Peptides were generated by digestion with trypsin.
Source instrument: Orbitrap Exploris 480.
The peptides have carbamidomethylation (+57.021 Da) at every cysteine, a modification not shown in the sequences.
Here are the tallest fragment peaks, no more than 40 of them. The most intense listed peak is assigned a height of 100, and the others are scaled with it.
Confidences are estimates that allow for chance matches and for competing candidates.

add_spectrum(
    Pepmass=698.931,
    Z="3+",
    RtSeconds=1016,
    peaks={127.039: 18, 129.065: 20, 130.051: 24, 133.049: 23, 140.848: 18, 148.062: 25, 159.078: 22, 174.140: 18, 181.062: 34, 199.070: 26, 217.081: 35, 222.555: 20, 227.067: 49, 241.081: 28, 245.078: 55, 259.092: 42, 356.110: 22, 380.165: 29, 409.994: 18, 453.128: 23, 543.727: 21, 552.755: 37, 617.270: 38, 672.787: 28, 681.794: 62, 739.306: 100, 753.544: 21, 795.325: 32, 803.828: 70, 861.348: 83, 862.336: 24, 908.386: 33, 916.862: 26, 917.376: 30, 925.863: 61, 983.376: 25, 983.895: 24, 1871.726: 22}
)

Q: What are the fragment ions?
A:
m/z 552.755: y8++
m/z 617.270: y9++
m/z 681.794: y10++
m/z 739.306: y11++
m/z 803.828: y12++
m/z 861.348: y13++
m/z 925.863: y14++
m/z 983.376: y15++
m/z 245.078: b2+
m/z 672.787: y10-H2O++
m/z 916.862: y14-H2O++
m/z 227.067: b2-H2O+
m/z 356.110: b3-H2O+
m/z 217.081: a2+
m/z 241.081: int EE-H2O
m/z 259.092: int EE

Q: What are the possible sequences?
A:
  EDEDEDEEEEEEREQR (confidence 99%)